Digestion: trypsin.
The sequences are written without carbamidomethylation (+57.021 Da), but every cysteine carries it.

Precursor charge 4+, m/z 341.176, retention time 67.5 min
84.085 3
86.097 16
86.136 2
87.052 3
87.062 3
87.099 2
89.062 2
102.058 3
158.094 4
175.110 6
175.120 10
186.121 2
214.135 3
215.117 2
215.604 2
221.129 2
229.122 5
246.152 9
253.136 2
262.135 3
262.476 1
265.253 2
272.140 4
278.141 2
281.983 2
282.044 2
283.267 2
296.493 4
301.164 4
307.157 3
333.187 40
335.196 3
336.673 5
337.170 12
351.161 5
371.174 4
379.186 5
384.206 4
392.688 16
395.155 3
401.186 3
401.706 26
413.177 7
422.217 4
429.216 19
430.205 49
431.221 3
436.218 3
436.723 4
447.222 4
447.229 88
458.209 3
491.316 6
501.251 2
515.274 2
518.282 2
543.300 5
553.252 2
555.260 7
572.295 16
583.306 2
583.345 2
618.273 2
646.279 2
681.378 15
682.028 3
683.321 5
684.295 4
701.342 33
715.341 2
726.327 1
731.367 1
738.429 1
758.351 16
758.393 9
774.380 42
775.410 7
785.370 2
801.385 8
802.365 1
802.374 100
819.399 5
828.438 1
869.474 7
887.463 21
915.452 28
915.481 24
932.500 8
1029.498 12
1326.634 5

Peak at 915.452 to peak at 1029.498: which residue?
Difference 114.046, in line with asparagine (N) (residue mass 114.043).

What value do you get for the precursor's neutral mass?
1360.675 Da, obtained as 4 × (m/z − 1.00728).

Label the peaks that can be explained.
Imm-L/I at 86.097; y1-NH3 at 158.094; y1 at 175.120; y4-H2O++ at 215.117; y4-NH3++ at 215.604; y2 at 246.152; b3 at 301.164; y3 at 333.187; precursor-H2O++++ at 336.673; b7-H2O++ at 392.688; y4-H2O at 429.216; y4-NH3 at 430.205; y4 at 447.229; b5-NH3 at 555.260; b5 at 572.295; b6-H2O at 683.321; b6-NH3 at 684.295; b6 at 701.342; a7 at 774.380; b7 at 802.374; a8 at 887.463; b8 at 915.452; b9 at 1029.498

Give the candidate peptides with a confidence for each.
RGSRDETINSAR
P(correct): 99%

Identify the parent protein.
36 kDa antigen (HP_1488, P94851, Helicobacter pylori), residues 105 to 116.